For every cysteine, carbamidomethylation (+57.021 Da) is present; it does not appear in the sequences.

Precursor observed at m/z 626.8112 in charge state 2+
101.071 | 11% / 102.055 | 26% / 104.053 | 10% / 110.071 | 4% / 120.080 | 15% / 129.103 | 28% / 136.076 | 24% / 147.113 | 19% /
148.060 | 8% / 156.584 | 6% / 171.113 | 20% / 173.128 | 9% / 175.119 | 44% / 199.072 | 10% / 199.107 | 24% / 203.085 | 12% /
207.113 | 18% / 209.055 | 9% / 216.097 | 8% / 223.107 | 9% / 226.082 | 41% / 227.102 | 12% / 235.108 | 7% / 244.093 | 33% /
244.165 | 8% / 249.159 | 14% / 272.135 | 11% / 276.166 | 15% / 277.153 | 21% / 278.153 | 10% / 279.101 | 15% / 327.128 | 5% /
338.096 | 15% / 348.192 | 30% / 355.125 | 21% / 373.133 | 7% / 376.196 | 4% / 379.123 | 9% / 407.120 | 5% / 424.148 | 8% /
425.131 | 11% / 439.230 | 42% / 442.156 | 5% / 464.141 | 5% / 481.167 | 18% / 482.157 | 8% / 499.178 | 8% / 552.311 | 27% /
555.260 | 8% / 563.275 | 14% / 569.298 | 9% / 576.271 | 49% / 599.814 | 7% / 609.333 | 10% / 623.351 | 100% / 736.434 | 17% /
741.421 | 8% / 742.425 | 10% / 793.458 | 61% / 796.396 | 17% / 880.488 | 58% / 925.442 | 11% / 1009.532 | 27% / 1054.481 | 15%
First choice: ENESGIALYTR
Match probability: 99%
Alternative assignments: none close
Elemental formula: C53H85N15O20
Calculated monoisotopic mass: 1251.6095 Da
Precursor error: -1.3 ppm
Matched intensity: 56%
Bonds covered: 9 of 10
Protein: Heat shock protein 75 kDa, mitochondrial (PSYICH_LOCUS14607, A0A9P0D3U9)
Protein positions: 348-358
Taxon: Psylliodes chrysocephalus
Precursor neutral mass: 1251.608 Da
Identified fragments:
175.12  y1+
276.17  y2+
439.23  y3+
552.31  y4+
623.35  y5+
736.43  y6+
793.46  y7+
880.49  y8+
1009.53  y9+
244.09  b2+
373.13  b3+
226.08  b2-H2O+
355.13  b3-H2O+
442.16  b4-H2O+
499.18  b5-H2O+
102.06  a1+
216.10  a2+
171.11  internal GI
249.16  internal LY-CO
277.15  internal LY
348.19  internal ALY
136.08  Y immonium

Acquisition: Sample source (organism): Psylliodes chrysocephalus. Sample details: material: whole body, adult females (pool of 4). Digestion: trypsin. For these measurements the instrument was Q Exactive and fragmentation was done by HCD.